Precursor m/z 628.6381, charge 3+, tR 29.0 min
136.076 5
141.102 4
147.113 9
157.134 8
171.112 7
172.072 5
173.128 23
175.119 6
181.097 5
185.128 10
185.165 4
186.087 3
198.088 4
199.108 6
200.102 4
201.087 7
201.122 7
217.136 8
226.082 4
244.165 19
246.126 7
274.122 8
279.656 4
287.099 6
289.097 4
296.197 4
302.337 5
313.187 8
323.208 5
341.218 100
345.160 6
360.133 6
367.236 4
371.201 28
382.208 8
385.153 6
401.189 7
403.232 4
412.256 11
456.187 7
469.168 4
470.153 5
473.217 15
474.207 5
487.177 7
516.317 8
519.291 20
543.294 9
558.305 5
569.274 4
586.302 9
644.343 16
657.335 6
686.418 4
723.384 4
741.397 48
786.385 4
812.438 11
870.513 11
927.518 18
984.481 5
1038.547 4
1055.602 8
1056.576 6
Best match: IAQC[Carbamidomethyl]IAENGDAPTMAPPK (99%)
Mass error: +0.4 ppm; Explained intensity: 66%; Backbone bonds with an ion: 15 of 17; Observed mass: 1882.892 Da; Order not fixed by the main ion series: I1-A2, G9-D10
Annotation:
147.113 y1
157.134 a2
171.112 y3++
172.072 internal NG
181.097 internal PT-H2O
185.128 b2
199.108 internal PT
200.102 internal AQ
201.087 internal AE
244.165 y2
246.126 internal C[Carbamidomethyl]I-CO
274.122 internal C[Carbamidomethyl]I
287.099 internal NGD
289.097 internal QC[Carbamidomethyl]
313.187 b3
323.208 y3-H2O
341.218 y3
345.160 internal C[Carbamidomethyl]IA
360.133 internal AQC[Carbamidomethyl]
371.201 y7++
412.256 y4
456.187 b4-NH3
473.217 b4
543.294 y5
558.305 a5
569.274 b5-NH3
586.302 b5
644.343 y6
657.335 b6
723.384 y7-H2O
741.397 y7
786.385 b7
812.438 y8
984.481 y10

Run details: Taxon: Giardia duodenalis assemblage B. Experimental condition: strain: WBC6; material: trophozoites; genotype: wild type (untransfected); medium: modified TYI-S-33. Proteins were cut into peptides with trypsin. Mass spectrometer: Q Exactive HF. Fragmentation method: HCD.